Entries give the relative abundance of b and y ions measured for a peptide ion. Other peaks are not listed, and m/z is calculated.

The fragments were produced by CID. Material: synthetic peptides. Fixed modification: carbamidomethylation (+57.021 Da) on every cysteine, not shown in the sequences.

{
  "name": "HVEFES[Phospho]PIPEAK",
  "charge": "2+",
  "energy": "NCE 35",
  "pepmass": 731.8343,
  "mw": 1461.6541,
  "peakList": [[218.150,11,"y2"],[237.135,28,"b2"],[347.193,2,"y3"],[366.177,8,"b3"],[411.194,1,"y7²⁺"],[444.245,100,"y4"],[453.673,2,"b7²⁺"],[475.715,2,"y8²⁺"],[510.215,57,"b8²⁺"],[513.246,8,"b4"],[549.249,1,"y9²⁺"],[557.329,1,"y5"],[558.742,2,"b9²⁺"],[613.771,2,"y10²⁺"],[623.263,9,"b10²⁺"],[642.288,16,"b5"],[654.382,52,"y6"],[658.782,4,"b11²⁺"],[663.305,4,"y11²⁺"],[809.287,2,"b6"],[821.380,12,"y7"],[950.423,4,"y8"],[1019.423,54,"b8"],[1097.491,14,"y9"],[1226.534,19,"y10"],[1245.519,12,"b10"],[1316.556,9,"b11"],[1325.602,6,"y11"]]
}

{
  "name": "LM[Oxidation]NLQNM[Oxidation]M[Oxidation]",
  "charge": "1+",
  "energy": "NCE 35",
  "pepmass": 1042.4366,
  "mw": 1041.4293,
  "peakList": [[313.089,11,"y2"],[375.170,15,"b3"],[427.132,79,"y3"],[488.254,26,"b4"],[555.190,73,"y4"],[616.312,61,"b5"],[668.274,58,"y5"],[730.355,68,"b6"],[782.317,100,"y6"],[877.391,76,"b7"],[929.353,8,"y7"]]
}

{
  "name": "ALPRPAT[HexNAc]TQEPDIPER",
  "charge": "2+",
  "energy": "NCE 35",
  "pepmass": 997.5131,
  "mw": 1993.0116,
  "peakList": [[401.214,6,"y3"],[438.282,2,"b4"],[514.298,76,"y4"],[726.378,18,"y6"],[855.421,1,"y7"],[905.453,5,"y14²⁺"],[910.499,1,"b7"],[983.479,1,"y8"],[1084.527,1,"y9"],[1139.605,2,"b9"],[1268.648,21,"b10"],[1480.728,100,"b12"],[1556.744,7,"y12"],[1593.812,7,"b13"],[1819.907,4,"b15"]]
}

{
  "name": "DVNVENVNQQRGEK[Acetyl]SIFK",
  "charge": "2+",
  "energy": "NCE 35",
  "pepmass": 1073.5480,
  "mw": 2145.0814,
  "peakList": [[329.146,5,"b3"],[407.265,5,"y3"],[428.214,14,"b4"],[494.297,16,"y4"],[557.257,4,"b5"],[567.817,2,"y9²⁺"],[648.818,1,"b11²⁺"],[664.403,21,"y5"],[671.299,8,"b6"],[677.329,2,"b12²⁺"],[688.868,6,"y11²⁺"],[738.402,4,"y12²⁺"],[741.850,2,"b13²⁺"],[770.368,16,"b7"],[793.445,2,"y6"],[795.423,26,"y13²⁺"],[826.903,4,"b14²⁺"],[850.467,16,"y7"],[859.945,5,"y14²⁺"],[870.419,9,"b15²⁺"],[884.411,12,"b8"],[909.479,31,"y15²⁺"],[926.961,7,"b16²⁺"],[966.500,29,"y16²⁺"],[1000.495,7,"b17²⁺"],[1006.568,16,"y8"],[1012.469,8,"b9"],[1016.035,100,"y17²⁺"],[1134.627,9,"y9"],[1140.528,2,"b10"],[1262.685,13,"y10"],[1296.629,20,"b11"],[1353.651,7,"b12"],[1376.728,33,"y11"],[1475.797,8,"y12"],[1482.693,33,"b13"],[1589.839,17,"y13"],[1652.799,17,"b14"],[1718.882,6,"y14"],[1739.831,7,"b15"],[1817.950,2,"y15"],[1852.915,22,"b16"],[1999.983,2,"b17"]]
}

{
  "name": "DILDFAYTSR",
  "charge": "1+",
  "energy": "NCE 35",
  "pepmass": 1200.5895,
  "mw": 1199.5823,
  "peakList": [[526.262,1,"y4"],[597.299,2,"y5"],[604.298,3,"b5"],[675.335,4,"b6"],[744.367,100,"y6"],[859.394,5,"y7"],[972.479,1,"y8"],[1085.563,65,"y9"]]
}

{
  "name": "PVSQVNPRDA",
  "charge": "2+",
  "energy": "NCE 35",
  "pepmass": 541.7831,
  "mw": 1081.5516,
  "peakList": [[197.128,17,"b2"],[205.082,2,"y2"],[284.160,9,"b3"],[286.643,2,"y5²⁺"],[336.177,2,"y6²⁺"],[361.183,5,"y3"],[400.206,10,"y7²⁺"],[412.219,18,"b4"],[439.746,18,"b8²⁺"],[443.723,11,"y8²⁺"],[458.236,42,"y4"],[493.257,25,"y9²⁺"],[497.259,59,"b9²⁺"],[511.287,72,"b5"],[572.279,55,"y5"],[625.330,22,"b6"],[671.347,32,"y6"],[722.383,3,"b7"],[799.406,15,"y7"],[878.484,2,"b8"],[886.438,100,"y8"],[985.506,7,"y9"]]
}

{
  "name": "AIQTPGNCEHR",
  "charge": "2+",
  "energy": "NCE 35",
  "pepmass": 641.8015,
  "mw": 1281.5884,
  "peakList": [[185.128,1,"b2"],[312.178,3,"y2"],[313.187,9,"b3"],[414.235,12,"b4"],[435.188,10,"y7²⁺"],[441.220,1,"y3"],[485.712,12,"y8²⁺"],[549.741,19,"y9²⁺"],[601.251,7,"y4"],[606.283,6,"y10²⁺"],[772.315,7,"y6"],[869.368,100,"y7"],[970.416,30,"y8"],[971.425,10,"b9"],[1098.474,4,"y9"],[1108.484,4,"b10"]]
}